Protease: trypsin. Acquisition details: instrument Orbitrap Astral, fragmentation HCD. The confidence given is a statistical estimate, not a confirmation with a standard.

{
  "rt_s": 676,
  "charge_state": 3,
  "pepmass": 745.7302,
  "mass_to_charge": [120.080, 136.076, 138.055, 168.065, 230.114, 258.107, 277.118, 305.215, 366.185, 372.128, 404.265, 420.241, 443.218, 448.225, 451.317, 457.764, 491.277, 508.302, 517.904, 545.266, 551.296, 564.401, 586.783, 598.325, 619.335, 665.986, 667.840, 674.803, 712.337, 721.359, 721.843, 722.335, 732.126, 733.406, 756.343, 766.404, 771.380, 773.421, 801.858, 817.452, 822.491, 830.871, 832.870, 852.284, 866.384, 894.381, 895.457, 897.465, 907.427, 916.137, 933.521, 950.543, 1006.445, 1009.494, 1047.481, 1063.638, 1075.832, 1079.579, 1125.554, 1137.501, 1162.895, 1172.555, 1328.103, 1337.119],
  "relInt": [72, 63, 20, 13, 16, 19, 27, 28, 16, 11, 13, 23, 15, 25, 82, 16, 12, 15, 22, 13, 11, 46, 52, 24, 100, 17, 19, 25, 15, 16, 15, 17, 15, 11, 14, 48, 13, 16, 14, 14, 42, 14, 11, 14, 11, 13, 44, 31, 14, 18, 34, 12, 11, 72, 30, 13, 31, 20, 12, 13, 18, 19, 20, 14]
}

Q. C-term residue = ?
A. That is lysine (K).

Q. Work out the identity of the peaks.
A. 451.317 (y1), 564.401 (y2), 822.491 (y4), 950.543 (y5), 1063.638 (y6), 420.241 (b1), 491.277 (b2), 619.335 (b3), 766.404 (b4), 895.457 (b5), 1009.494 (b6), 1172.555 (b7), 933.521 (y5-NH3), 230.114 (QE-CO internal), 258.107 (QE internal), 277.118 (FE internal), 120.080 (Imm-F), 136.076 (Imm-Y), 305.215 (intact tag)

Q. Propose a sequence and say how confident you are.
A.
- [TMTpro]-DAQFENYLQEELK[TMTpro] | 0.99

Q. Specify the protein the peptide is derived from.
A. Septin-8 (SEPTIN8, Q92599), residues 125 to 137.

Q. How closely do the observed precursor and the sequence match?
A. The m/z should be 745.7311 in theory, so the error is -1.3 ppm.